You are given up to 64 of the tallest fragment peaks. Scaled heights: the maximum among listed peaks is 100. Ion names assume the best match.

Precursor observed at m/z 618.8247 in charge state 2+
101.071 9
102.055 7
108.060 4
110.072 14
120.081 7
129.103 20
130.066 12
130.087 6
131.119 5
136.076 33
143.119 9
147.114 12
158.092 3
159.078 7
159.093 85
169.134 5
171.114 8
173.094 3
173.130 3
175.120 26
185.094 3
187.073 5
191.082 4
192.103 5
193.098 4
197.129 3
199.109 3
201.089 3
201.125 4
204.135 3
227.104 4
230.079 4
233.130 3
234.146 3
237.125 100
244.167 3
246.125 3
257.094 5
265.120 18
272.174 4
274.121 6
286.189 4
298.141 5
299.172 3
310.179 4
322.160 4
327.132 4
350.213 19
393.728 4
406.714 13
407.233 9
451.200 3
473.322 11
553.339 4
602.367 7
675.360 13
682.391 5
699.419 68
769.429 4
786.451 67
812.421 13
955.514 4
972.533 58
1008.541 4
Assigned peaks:
mz,ion
175.120,y1 +R
473.322,y4 +AVK
602.367,y5 +E
699.419,y6 +P
350.213,y6 2+
786.451,y7 +S
393.728,y7 2+
972.533,y8 +W
265.120,b2 +TY
451.200,b3 +W
158.092,y1-NH3
286.189,y2-NH3
682.391,y6-NH3
769.429,y7-NH3
955.514,y8-NH3
237.125,a2
143.119,int. AV-CO
171.114,int. AV
173.094,int. EA-CO
185.094,int. SP
199.109,int. PE-CO
201.089,int. EA
227.104,int. PE
246.125,int. WS-CO
274.121,int. WS
298.141,int. PEA
102.055,E immonium
136.076,Y immonium
159.093,W immonium
First choice: TYWSPEAVKR
How sure: secure, 99%
Modified residues: none; Theoretical neutral mass: 1235.6299 Da; Precursor error: +4.0 ppm; Backbone bonds with an ion: 6 of 9; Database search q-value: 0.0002; Measured neutral mass: 1235.635 Da; Stretches of unproven order: T1-Y2, A7-K9

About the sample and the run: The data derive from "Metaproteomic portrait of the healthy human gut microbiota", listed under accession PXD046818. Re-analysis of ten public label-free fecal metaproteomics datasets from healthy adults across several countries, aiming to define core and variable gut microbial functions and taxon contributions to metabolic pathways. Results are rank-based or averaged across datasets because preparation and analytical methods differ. Fecal samples from existing datasets; LC-MS/MS data-dependent label-free acquisition on Orbitrap instruments, no subcellular or offline peptide fractionation; preparation per original studies. Sample details: organism: human gut metagenome; material: feces; clinical group: healthy. Proteins were proteolysed with trypsin. The instrument was orbitrap, and the fragmentation method was HCD.